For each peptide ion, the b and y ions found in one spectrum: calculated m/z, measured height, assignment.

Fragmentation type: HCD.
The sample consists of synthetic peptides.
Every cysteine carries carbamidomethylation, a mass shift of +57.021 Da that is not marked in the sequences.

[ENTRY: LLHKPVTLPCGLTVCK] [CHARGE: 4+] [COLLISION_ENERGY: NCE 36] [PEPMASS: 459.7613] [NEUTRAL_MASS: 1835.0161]
m/z,相対強度 [%],帰属
147.113,22,y1
197.132,10,b5(3+)
227.175,9,b2
307.143,100,y2
364.234,20,b3
395.253,6,b7(2+)
406.212,25,y3
451.795,28,b8(2+)
492.329,7,b4
507.260,60,y4
620.344,5,y5
624.328,2,y11(2+)
677.365,11,y6
688.450,7,b6
789.498,8,b7
902.582,15,b8

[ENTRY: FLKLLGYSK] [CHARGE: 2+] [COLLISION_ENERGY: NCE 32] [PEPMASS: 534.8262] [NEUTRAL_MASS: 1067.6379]
m/z,相対強度 [%],帰属
147.113,14,y1
234.145,23,y2
261.160,18,b2
389.255,5,b3
397.208,6,y3
404.750,47,y7(2+)
454.230,34,y4
461.292,20,y8(2+)
502.339,17,b4
567.314,48,y5
615.423,5,b5
672.444,3,b6
680.398,80,y6
808.493,100,y7
835.508,4,b7
921.577,15,y8

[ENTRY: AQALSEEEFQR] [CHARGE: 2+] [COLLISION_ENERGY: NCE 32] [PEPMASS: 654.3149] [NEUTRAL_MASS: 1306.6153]
m/z,相対強度 [%],帰属
175.119,10,y1
200.103,100,b2
271.140,83,b3
303.178,5,y2
384.224,3,b4
419.190,1,y6(2+)
450.246,13,y3
462.707,1,y7(2+)
471.256,1,b5
519.249,1,y8(2+)
579.289,15,y4
600.299,1,b6
618.796,1,y10(2+)
708.331,21,y5
729.341,1,b7
837.374,20,y6
858.384,1,b8
924.406,87,y7
1005.452,1,b9
1037.490,39,y8
1108.527,71,y9
1236.585,1,y10

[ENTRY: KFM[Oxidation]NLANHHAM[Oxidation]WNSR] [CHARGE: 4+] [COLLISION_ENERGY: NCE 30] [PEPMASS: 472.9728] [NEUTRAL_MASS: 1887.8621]
m/z,相対強度 [%],帰属
175.119,25,y1
212.107,3,b3(2+)
262.151,22,y2
269.128,5,b4(2+)
276.171,6,b2
325.670,10,b5(2+)
352.159,4,y8(3+)
355.158,4,y5(2+)
370.515,3,b9(3+)
376.194,29,y3
390.174,6,y9(3+)
394.194,5,b10(3+)
413.853,9,y10(3+)
423.206,9,b3
443.206,9,b11(3+)
459.206,34,y7(2+)
527.735,47,y8(2+)
537.249,95,b4
538.573,8,y13(3+)
555.269,15,b9(2+)
562.273,50,y4
584.757,93,y9(2+)
587.596,22,y14(3+)
590.788,9,b10(2+)
620.275,100,y10(2+)
650.333,23,b5
664.305,10,b11(2+)
676.817,11,y11(2+)
709.309,8,y5
733.839,16,y12(2+)
780.346,18,y6
917.405,18,y7
972.472,4,b8

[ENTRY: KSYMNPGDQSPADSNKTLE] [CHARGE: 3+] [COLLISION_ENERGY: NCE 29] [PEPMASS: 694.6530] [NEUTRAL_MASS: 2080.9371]
m/z,相対強度 [%],帰属
148.060,95,y1
216.134,7,b2
261.145,25,y2
362.192,4,y3
379.198,8,b3
389.681,6,b7(2+)
447.195,10,b8(2+)
487.743,100,y9(2+)
490.287,9,y4
510.238,21,b4
531.259,10,y10(2+)
554.740,19,b10(2+)
604.330,8,y5
624.281,49,b5
691.362,16,y6
721.334,9,b6
729.839,7,y14(2+)
778.355,12,b7
806.389,32,y7
877.426,23,y8
893.382,32,b8
911.407,6,b17(2+)
974.479,75,y9
1021.441,18,b9
1061.511,12,y10
1108.473,29,b10

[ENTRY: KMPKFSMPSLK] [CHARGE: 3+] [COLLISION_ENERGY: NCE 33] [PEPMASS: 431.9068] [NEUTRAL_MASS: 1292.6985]
m/z,相対強度 [%],帰属
147.113,48,y1
222.644,12,y4(2+)
260.143,8,b2
260.197,27,y2
347.229,17,y3
357.195,10,b3
360.199,1,b6(2+)
405.215,2,y7(2+)
444.282,100,y4
469.262,10,y8(2+)
485.290,3,b4
517.789,27,y9(2+)
575.322,15,y5
583.309,8,y10(2+)
632.359,2,b5
662.354,35,y6
719.391,2,b6
809.423,38,y7
850.431,3,b7
937.518,9,y8
1034.570,4,y9

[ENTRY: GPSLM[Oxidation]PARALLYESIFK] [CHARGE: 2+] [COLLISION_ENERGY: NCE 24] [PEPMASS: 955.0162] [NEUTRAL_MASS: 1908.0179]
m/z,相対強度 [%],帰属
147.113,14,y1
294.181,100,y2
407.265,16,y3
494.297,61,y4
502.233,14,b5
562.318,8,b11(2+)
623.340,20,y5
708.371,19,b13(2+)
751.887,33,b14(2+)
777.921,10,y13(2+)
786.403,21,y6
808.429,20,b15(2+)
881.963,43,b16(2+)
1010.545,12,b10
1123.629,25,b11
1286.693,15,b12
1407.799,19,y12
1415.735,28,b13
1615.851,58,b15
1762.920,18,b16

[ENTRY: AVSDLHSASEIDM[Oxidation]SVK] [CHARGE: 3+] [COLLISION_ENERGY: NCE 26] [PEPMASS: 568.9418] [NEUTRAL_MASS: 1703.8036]
m/z,相対強度 [%],帰属
147.113,22,y1
171.113,100,b2
246.181,6,y2
258.145,6,b3
333.213,5,y3
354.683,3,y6(2+)
480.249,12,y4
595.276,18,y5
610.285,11,y11(2+)
613.288,3,b12(2+)
666.827,4,y12(2+)
708.360,11,y6
767.856,11,y14(2+)
837.402,4,y7
924.434,7,y8
995.471,3,y9
997.458,13,b10
1082.503,6,y10